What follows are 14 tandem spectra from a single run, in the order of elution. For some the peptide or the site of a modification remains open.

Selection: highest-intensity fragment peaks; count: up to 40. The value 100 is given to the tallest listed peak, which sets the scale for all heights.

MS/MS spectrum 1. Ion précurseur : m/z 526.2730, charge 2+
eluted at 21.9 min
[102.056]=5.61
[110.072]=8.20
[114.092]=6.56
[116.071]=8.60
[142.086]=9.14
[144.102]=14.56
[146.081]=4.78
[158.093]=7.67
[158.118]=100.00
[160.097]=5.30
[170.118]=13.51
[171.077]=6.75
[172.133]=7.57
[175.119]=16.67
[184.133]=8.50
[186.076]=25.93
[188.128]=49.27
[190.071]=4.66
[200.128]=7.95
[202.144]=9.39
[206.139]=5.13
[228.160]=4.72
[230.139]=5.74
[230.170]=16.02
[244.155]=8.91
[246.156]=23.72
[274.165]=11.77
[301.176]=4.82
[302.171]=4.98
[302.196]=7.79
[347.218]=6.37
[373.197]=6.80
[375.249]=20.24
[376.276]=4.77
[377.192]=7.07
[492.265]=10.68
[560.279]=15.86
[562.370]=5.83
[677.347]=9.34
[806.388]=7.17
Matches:
1. (tmt)-FN(deam)GQEAR [near certain]
Theoretical neutral mass: 1050.5297 Da; Mass error: +1.6 ppm; Backbone bonds with an ion: 4 of 6; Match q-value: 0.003; From protein: Myopalladin (Mypn, Q5DTJ9)
Fragment annotation: y1 175.119; y2 246.156; y5 560.279; b2 492.265; b4 677.347; b5 806.388; y1-17 158.093; Imm-E 102.056; whole tag 230.170

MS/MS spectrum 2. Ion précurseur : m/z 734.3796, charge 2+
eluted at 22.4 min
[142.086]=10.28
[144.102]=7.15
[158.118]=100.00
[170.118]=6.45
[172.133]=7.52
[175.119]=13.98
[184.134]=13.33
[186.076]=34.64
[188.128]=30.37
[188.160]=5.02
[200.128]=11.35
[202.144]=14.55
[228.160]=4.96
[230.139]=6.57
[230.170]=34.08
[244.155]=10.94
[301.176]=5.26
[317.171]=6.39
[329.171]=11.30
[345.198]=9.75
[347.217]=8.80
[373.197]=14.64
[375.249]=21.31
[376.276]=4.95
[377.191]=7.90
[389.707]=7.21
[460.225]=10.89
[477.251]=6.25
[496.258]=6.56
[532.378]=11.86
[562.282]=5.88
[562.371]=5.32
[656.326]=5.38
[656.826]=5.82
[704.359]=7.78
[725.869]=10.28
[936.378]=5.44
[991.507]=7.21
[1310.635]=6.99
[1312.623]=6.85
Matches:
1. (tmt)-DDW(diox)EEK(tmt)R [very likely]
Theoretical neutral mass: 1466.7407 Da; Mass error: +2.7 ppm; Backbone bonds with an ion: 4 of 6; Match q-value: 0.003
Fragment annotation: y1 175.119; y2 532.378; y6^2 562.282; b1 345.198; b2 460.225; b5 936.378; y5-17 991.507; y5-17^2 496.258; prec-17^2 725.869; whole tag 230.170

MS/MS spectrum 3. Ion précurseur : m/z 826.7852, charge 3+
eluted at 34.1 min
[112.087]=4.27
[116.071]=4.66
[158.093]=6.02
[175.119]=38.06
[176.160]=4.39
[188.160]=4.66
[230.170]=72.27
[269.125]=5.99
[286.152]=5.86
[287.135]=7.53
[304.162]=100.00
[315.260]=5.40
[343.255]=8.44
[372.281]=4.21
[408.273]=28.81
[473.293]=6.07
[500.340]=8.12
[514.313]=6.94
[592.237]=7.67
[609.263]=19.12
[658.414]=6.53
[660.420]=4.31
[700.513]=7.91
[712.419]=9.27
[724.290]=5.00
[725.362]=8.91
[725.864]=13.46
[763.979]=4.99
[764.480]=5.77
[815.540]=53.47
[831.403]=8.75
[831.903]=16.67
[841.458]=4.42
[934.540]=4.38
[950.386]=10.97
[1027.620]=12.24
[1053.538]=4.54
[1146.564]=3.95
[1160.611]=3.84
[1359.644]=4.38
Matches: unassigned

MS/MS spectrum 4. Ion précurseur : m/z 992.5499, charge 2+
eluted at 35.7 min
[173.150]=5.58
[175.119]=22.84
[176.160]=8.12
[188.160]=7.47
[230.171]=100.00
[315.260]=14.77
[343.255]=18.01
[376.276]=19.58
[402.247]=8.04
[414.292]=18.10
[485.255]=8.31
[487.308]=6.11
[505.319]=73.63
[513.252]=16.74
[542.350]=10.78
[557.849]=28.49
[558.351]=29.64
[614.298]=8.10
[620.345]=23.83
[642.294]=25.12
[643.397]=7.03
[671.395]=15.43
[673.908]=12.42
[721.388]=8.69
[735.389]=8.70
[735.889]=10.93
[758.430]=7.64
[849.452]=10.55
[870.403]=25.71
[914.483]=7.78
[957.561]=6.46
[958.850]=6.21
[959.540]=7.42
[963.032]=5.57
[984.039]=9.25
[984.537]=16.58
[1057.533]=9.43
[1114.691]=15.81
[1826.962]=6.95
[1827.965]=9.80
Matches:
1. (tmt)-D(-h2o)GEEIDK(tmt)NQINIR [likely]
2. (tmt)-DGE(-h2o)EIDK(tmt)NQINIR [long shot]
Positional isomers that this scan does not fully resolve.
From protein: Myosin-binding protein C, slow-type (Mybpc1, A0A571BEN1)
Fragment annotation under the best match: y1 175.119; y3 402.247; y7 1114.691; y7^2 557.849; b3 513.252; b4 642.294; b6 870.403; b9^2 735.389; a3 485.255; a4 614.298; prec-17^2 984.039; whole tag 230.171; y7^2 M+1 558.351; b9^2 M+1 735.889; prec-17^2 M+1 984.537

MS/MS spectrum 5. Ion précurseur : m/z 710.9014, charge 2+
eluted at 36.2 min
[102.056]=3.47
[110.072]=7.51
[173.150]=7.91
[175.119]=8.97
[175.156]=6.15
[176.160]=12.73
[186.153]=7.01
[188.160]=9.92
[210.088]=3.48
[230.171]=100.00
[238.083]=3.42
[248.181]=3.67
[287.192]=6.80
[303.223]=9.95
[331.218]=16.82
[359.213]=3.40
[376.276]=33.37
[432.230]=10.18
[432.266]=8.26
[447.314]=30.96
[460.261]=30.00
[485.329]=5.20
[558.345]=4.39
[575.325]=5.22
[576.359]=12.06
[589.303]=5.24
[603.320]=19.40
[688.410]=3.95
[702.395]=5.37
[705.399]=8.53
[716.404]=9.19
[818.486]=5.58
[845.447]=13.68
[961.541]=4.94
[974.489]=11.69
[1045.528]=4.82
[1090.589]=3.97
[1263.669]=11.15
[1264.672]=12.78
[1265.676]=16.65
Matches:
1. (tmt)-TEE(me)LEEAK(tmt) [very likely]
Theoretical neutral mass: 1419.7863 Da; Mass error: +1.4 ppm; Backbone bonds with an ion: 7 of 7; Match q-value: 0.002
Fragment annotation: y1 376.276; y2 447.314; y3 576.359; y4 705.399; y5 818.486; y6 961.541; y7 1090.589; b1 331.218; b2 460.261; b3 603.320; b4 716.404; b5 845.447; b6 974.489; b7 1045.528; y3-18 558.345; a1 303.223; a2 432.266; a3 575.325; a4 688.410; prec-17^2 702.395; Imm-E 102.056; whole tag 230.171

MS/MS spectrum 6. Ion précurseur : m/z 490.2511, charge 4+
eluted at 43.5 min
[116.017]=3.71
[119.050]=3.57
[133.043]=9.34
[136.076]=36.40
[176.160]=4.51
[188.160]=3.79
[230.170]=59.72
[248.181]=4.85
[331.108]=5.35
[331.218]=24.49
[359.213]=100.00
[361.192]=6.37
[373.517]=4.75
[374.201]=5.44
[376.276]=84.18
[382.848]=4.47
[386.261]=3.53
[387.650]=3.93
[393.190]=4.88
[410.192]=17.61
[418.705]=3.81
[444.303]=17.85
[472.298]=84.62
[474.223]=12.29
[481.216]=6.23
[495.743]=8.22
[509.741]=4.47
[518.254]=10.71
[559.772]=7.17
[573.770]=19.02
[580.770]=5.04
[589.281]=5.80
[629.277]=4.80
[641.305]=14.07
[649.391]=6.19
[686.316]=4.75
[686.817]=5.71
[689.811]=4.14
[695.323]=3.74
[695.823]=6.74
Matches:
1. (tmt)-ELPPDQAQYC(cam)IK(tmt) with a calcium ion in place of two protons (+37.947 Da); the site is not settled [toss-up]
Fragment annotation: y1 376.276; y3 649.391; y9^2 695.323; b1 359.213; b2 472.298; y9-18^2 686.316; a1 331.218; a2 444.303; Imm-C(cam) 133.043; Imm-Y 136.076; whole tag 230.170; y9-18^2 M+1 686.817

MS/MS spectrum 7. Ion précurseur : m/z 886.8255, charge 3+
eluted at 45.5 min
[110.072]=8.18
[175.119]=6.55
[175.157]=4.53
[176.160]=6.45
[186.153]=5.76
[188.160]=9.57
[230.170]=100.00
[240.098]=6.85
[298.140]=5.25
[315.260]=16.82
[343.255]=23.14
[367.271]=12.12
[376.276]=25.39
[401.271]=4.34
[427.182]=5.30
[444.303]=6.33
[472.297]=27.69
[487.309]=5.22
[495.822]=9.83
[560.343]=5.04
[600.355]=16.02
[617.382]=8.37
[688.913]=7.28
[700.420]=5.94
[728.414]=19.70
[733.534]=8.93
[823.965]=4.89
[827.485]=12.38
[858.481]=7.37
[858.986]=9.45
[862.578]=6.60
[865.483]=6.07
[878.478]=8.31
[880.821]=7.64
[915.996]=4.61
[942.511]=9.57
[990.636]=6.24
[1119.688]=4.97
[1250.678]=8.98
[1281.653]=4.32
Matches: no peptide assigned

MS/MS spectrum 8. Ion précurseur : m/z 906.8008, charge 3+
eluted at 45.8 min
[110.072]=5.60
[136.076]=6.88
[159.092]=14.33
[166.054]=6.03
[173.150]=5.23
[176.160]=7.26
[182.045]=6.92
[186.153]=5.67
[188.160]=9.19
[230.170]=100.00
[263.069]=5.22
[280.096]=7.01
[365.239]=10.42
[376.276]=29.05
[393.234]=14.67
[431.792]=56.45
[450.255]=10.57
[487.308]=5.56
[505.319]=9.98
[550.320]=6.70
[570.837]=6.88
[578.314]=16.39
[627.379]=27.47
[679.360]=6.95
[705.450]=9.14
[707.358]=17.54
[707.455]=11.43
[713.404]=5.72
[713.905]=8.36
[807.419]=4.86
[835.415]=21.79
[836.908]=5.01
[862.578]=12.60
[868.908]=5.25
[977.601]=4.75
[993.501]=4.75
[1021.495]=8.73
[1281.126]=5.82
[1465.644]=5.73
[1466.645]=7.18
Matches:
1. (tmt)-YGQEQWE(me)EGDLYDK(tmt)EK(tmt) [toss-up]
2. (tmt)-YGQEQWEE(me)GDLYDK(tmt)EK(tmt) [toss-up]
Positional isomers that this scan does not fully resolve.
From protein: Titin (Ttn, A2ASS6)
Fragment annotation under the best match: y1 376.276; y2 505.319; y3 862.578; y3^2 431.792; y4 977.601; y5^2 570.837; y6^2 627.379; y8^2 713.404; b1 393.234; b2 450.255; b3 578.314; b4 707.358; b5 835.415; b6 1021.495; b10 1465.644; y2-18 487.308; a1 365.239; a3 550.320; a4 679.360; a5 807.419; a6 993.501; Imm-Y 136.076; Imm-W 159.092; whole tag 230.170; y8^2 M+1 713.905; b10 M+1 1466.645

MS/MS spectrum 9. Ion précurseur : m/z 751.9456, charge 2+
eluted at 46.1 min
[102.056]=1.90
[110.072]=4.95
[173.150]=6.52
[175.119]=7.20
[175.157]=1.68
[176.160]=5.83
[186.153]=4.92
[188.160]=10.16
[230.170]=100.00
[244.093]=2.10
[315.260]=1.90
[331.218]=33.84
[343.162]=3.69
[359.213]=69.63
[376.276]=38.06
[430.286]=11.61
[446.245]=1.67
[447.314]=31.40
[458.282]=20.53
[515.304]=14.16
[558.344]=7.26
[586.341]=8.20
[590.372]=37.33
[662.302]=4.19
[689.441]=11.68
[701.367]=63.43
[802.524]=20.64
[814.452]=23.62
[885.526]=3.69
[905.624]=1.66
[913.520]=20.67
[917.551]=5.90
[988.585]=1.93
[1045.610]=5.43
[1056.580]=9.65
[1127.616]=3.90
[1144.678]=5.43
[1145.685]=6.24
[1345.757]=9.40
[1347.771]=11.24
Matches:
1. (tmt)-EVGADLVE(me)AK(tmt) [very likely]
Theoretical neutral mass: 1501.8758 Da; Mass error: +0.6 ppm; Backbone bonds with an ion: 9 of 9; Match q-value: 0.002; From protein: AMP deaminase 1 (Ampd1, Q3V1D3)
Fragment annotation: y1 376.276; y2 447.314; y3 590.372; y4 689.441; y5 802.524; y6 917.551; y7 988.585; y8 1045.610; y9 1144.678; b1 359.213; b2 458.282; b3 515.304; b4 586.341; b5 701.367; b6 814.452; b7 913.520; b8 1056.580; b9 1127.616; a1 331.218; a2 430.286; a4 558.344; a7 885.526; internal GAD 244.093; internal VGAD 343.162; Imm-E 102.056; whole tag 230.170; y9 M+1 1145.685

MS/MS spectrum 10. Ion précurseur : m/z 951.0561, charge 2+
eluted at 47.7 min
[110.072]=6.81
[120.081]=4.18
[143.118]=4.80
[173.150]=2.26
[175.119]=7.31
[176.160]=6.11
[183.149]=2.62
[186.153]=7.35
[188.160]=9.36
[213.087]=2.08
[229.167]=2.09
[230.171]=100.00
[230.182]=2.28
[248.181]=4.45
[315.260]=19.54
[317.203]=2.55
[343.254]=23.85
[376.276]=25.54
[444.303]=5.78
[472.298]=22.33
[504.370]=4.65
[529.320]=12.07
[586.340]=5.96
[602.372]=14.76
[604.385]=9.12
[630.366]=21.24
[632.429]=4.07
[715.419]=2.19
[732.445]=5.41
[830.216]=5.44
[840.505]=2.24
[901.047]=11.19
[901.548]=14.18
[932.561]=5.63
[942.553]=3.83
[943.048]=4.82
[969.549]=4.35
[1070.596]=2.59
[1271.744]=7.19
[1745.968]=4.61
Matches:
1. (tmt)-IEGTPLETVQK(succ)K(tmt) [very likely]
Theoretical neutral mass: 1900.0923 Da; Mass error: +2.8 ppm; Backbone bonds with an ion: 10 of 11; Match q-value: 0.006; From protein: NADH dehydrogenase [ubiquinone] 1 beta subcomplex subunit 3 (Ndufb3, Q9CQZ6)
Fragment annotation: y1 376.276; y2 604.385; y3 732.445; y5 932.561; y8 1271.744; b1 343.254; b2 472.298; b3 529.320; b4 630.366; b6 840.505; b7 969.549; b8 1070.596; a1 315.260; a2 444.303; a4 602.372; whole tag 230.171

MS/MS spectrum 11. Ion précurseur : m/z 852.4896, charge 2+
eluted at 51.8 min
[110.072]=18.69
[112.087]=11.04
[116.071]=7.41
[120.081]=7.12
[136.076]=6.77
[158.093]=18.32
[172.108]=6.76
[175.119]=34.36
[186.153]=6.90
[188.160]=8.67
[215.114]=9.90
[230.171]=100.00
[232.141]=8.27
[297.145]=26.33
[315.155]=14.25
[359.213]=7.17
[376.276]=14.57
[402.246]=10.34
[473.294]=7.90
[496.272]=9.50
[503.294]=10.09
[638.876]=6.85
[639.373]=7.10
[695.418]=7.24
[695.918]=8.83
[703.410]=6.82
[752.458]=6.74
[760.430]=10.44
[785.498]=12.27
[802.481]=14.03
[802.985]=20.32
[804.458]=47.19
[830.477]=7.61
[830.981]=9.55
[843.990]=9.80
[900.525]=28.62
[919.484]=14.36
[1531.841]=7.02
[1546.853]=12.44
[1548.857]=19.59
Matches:
1. (tmt)-TLLK(succ)DTTVTGLGR [very likely]
Theoretical neutral mass: 1702.9668 Da; Mass error: -1.3 ppm; Backbone bonds with an ion: 7 of 12; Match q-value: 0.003; From protein: Trifunctional enzyme subunit alpha, mitochondrial (Hadha, Q8BMS1)
Fragment annotation: y1 175.119; y2 232.141; y4 402.246; y5 503.294; y7 703.410; y8 804.458; y9 919.484; b4 785.498; b5 900.525; y1-17 158.093; y2-17 215.114; Imm-R-17 112.087; whole tag 230.171

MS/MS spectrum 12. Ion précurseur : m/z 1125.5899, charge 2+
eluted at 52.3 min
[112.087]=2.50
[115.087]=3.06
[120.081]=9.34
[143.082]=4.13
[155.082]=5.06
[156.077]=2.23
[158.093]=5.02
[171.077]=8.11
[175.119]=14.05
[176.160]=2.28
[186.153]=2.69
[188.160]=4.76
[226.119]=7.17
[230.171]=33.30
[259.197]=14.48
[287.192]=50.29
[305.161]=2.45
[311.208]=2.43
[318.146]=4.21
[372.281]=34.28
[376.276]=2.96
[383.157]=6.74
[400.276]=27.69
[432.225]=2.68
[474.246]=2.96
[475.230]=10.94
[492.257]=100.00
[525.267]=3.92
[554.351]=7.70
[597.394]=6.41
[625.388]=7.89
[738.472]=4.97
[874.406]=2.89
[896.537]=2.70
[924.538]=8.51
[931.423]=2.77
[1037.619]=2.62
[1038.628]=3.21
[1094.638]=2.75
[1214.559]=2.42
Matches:
1. (tmt)-GLPGALGEIGPQGPP(ox)GDP(ox)GFR [likely]
Fragment annotation: y1 175.119; y4 492.257; y8 874.406; y9 931.423; b1 287.192; b2 400.276; b4 554.351; b5 625.388; b6 738.472; b8 924.538; b9 1037.619; b10 1094.638; y1-17 158.093; y2-17 305.161; y4-18 474.246; y4-17 475.230; a1 259.197; a2 372.281; a5 597.394; a8 896.537; internal P(ox)G-28 143.082; internal PG 155.082; internal P(ox)G 171.077; internal PQ 226.119; internal P(ox)GF 318.146; internal PP(ox)GD 383.157; internal PGALGE 525.267; Imm-R-17 112.087; Imm-F 120.081; whole tag 230.171; b9 M+1 1038.628

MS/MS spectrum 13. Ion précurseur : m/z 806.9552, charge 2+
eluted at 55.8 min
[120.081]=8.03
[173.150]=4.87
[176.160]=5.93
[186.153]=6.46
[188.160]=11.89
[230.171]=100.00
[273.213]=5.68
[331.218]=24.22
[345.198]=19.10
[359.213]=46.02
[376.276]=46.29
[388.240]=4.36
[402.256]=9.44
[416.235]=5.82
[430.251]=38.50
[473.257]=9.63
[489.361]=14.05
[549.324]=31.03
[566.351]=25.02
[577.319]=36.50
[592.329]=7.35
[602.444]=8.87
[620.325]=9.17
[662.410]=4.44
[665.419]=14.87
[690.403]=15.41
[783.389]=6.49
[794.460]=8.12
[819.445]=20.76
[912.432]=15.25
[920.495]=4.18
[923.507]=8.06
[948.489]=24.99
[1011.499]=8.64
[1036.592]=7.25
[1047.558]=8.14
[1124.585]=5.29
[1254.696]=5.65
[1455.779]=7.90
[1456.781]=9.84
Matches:
1. (tmt)-EAFLEEVW(kyn)K(tmt) [very likely]
Theoretical neutral mass: 1611.8914 Da; Mass error: +2.8 ppm; Backbone bonds with an ion: 8 of 8; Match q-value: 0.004; From protein: Valine--tRNA ligase (Vars1, Q9Z1Q9)
Fragment annotation: y1 376.276; y2 566.351; y3 665.419; y4 794.460; y5 923.507; y6 1036.592; y7^2 592.329; y8 1254.696; b1 359.213; b2 430.251; b3 577.319; b4 690.403; b5 819.445; b6 948.489; b7 1047.558; a1 331.218; a2 402.256; a3 549.324; a4 662.410; a6 920.495; Imm-F 120.081; whole tag 230.171

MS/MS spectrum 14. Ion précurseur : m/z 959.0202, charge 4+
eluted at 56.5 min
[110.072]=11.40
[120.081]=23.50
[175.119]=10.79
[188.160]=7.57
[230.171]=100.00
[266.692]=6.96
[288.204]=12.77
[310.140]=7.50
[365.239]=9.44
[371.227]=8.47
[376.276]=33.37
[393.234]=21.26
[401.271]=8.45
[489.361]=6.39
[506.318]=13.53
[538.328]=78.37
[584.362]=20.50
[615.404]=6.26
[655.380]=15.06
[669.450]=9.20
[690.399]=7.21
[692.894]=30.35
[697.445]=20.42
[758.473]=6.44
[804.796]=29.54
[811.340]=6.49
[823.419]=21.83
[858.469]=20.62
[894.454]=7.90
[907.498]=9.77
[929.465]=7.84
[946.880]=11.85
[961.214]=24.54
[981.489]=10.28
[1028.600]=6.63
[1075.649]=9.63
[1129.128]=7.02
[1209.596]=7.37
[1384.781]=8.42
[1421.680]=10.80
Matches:
1. (tmt)-YLW(ox)DASVEPDPEK(tmt)IPSFPPDLGFPERK(tmt) [likely]
Fragment annotation: y1 376.276; y2^2 266.692; y4 758.473; y7 1075.649; y7^2 538.328; y10 1384.781; y10^2 692.894; y13^2 858.469; y17^3 804.796; b1 393.234; b2 506.318; b4 823.419; b5 894.454; b6 981.489; b8 1209.596; b10 1421.680; y4-17^2 371.227; a1 365.239; internal PDP 310.140; internal PEK(tmt) 584.362; internal PEK(tmt)I 697.445; Imm-F 120.081; whole tag 230.171

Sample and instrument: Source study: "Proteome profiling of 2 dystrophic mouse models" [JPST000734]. Sample origin: Mus musculus. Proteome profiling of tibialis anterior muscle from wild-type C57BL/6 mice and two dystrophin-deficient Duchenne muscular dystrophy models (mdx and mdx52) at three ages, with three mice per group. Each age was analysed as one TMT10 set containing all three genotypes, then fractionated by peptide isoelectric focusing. Sample details: strain: C57BL/6 background; material: tibialis anterior muscle; health: mixed: healthy and Duchenne muscular dystrophy models; time: 16 weeks of age; multiplexed genotypes: wild type, mdx, mdx52 (3 mice each); fraction: IEF fraction 34. The peptides come from proteins digested with trypsin. These are HCD spectra acquired on Q Exactive.